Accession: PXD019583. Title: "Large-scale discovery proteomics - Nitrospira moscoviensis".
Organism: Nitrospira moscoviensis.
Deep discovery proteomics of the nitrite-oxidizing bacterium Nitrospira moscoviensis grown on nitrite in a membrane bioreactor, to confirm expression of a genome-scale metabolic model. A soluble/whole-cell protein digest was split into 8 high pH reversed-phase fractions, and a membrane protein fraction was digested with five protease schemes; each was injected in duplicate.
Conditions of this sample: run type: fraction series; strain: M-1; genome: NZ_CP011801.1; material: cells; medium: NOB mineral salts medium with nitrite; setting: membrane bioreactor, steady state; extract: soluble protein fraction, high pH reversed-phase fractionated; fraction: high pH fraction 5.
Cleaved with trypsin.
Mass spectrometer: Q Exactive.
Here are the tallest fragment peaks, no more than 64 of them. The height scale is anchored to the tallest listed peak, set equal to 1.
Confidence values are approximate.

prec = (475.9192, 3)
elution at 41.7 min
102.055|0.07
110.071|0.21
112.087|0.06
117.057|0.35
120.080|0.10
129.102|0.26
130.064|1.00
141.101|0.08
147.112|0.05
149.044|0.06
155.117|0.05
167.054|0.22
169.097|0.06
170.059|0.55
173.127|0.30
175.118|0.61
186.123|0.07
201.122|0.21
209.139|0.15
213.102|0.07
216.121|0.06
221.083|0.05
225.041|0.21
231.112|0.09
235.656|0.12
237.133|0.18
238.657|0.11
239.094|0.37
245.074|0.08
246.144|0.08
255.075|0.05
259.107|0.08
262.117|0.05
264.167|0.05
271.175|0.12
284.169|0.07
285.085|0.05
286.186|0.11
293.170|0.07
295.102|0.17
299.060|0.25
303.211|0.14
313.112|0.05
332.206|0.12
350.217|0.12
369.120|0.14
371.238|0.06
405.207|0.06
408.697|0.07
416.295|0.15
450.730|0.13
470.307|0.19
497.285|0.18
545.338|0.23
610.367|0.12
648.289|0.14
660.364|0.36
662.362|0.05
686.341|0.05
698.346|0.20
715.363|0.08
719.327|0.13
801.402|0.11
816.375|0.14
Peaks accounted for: y1 +R (175.118); y3 +TE (405.207); y5 +NE (648.289); y6 +A (719.327); y7 +P (816.375); y7^2+ (408.697); b2 +HV (237.133); b3 +L (350.217); b4 +F (497.285); b5 +I (610.367); b3-18 (332.206); a2 (209.139); imm. E (102.055); imm. H (110.071); imm. R-17 (112.087); imm. F (120.080)
Putative peptide: HVLFIPANETER
Reliability: very strong
Modifications: none; Elemental formula: C64H100N18O19; Monoisotopic mass: 1424.7412 Da; Precursor mass error: -3.8 ppm; Share of listed intensity explained: 25%; Cleavages seen: 8 of 11; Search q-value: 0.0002; Protein match: Putative Glycosyl transferase, family 39 (NITMOv2_4436, A0A0K2GIN5); Protein's organism: Nitrospira moscoviensis